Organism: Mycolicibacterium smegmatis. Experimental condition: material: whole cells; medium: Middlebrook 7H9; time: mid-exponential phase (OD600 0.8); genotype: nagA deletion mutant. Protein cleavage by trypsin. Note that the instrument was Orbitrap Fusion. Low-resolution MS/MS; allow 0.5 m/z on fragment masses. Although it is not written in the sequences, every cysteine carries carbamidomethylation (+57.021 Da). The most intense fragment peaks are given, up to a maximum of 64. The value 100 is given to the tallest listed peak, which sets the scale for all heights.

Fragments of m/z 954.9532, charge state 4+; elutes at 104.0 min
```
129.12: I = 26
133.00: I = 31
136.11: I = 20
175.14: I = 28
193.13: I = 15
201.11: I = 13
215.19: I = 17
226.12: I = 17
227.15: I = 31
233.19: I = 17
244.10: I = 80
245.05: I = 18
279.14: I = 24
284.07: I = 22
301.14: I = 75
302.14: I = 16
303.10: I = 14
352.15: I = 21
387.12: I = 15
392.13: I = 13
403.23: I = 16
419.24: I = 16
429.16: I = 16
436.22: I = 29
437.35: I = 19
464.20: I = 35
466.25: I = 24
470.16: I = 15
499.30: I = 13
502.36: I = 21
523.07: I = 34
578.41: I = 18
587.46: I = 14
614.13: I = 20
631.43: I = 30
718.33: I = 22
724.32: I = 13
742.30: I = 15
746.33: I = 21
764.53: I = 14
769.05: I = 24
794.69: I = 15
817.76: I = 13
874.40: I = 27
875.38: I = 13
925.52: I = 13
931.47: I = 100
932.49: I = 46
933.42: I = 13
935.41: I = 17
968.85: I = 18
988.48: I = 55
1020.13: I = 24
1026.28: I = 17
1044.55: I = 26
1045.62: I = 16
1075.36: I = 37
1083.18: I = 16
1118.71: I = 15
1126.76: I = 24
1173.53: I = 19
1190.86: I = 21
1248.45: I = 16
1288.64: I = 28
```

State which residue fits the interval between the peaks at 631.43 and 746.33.
Gap: 114.90 | Match: aspartate (D) | Residue mass: 115.03

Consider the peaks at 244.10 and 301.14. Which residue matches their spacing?
The step is 57.04; glycine (G) has residue mass 57.02 and matches it.

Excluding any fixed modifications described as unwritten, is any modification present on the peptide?
Modifications to report: none.

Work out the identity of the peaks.
175.14 y1 +R, 502.36 y4 +QAK, 631.43 y5 +E, 746.33 y6 +D, 874.40 y8 +GA, 931.47 y9 +G, 466.25 y9++, 1044.55 y10 +L, 523.07 y10++, 1173.53 y11 +E, 587.46 y11++, 1288.64 y12 +D, 718.33 y13++ +F, 769.05 y14++ +T, 1126.76 y21++, 1190.86 y22++ +K, 988.48 y28+++, 1075.36 y30+++ +FI, 244.10 b2 +DQ, 301.14 b3 +G, 464.20 b4 +Y, 742.30 b6 +MF, 226.12 b2-H2O, 227.15 b2-NH3, 284.07 b3-NH3, 724.32 b6-H2O, 436.22 a4, 136.11 imm Y, 875.38 y8 isotope, 932.49 y9 isotope, 1045.62 y10 isotope

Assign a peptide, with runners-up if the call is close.
DQGYMFITGPDVIKDVTGEDVTFDELGGADEQAKR
ID confidence: 99%

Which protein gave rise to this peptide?
Propionyl-CoA carboxylase beta chain (MSMEG_6391, A0R616), residues 186 to 220.

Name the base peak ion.
The ion at m/z 931.47 is y9, corresponding to the last 9 residues (GGADEQAKR), charge 1+.

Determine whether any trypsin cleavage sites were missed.
Missed sites: 2, after K14 and K34.